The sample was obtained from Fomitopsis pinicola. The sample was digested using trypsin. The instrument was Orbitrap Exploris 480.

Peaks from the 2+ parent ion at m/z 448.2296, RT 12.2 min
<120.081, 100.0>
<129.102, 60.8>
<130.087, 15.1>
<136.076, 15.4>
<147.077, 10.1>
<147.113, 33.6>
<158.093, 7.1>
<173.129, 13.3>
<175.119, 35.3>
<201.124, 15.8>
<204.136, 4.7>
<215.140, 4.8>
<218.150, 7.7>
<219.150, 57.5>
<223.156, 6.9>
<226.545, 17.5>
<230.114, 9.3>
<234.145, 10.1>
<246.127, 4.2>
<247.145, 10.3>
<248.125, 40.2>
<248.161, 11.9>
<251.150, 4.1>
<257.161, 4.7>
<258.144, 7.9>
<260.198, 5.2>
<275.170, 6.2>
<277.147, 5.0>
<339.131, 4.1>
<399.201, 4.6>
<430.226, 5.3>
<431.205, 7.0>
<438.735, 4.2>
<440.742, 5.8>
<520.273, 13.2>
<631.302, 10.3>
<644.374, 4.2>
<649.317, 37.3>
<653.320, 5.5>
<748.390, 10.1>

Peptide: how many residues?
Residue count: 8.

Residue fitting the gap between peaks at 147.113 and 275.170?
The separation is 128.057, consistent with glutamine (Q) at residue mass 128.059.

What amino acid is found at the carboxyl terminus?
Lysine, written K.

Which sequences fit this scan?
* FVEGSTQK [99%]

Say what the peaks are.
Imm-F 120.081
y1-H2O 129.102
y1-NH3 130.087
y1 147.113
a2 219.150
internal-TQ 230.114
b2 247.145
y2-H2O 257.161
y2-NH3 258.144
y2 275.170
y5 520.273
y6-H2O 631.302
y6 649.317
y7 748.390

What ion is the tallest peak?
The ion observed at m/z 120.081 is Imm-F. It represents the immonium ion of phenylalanine.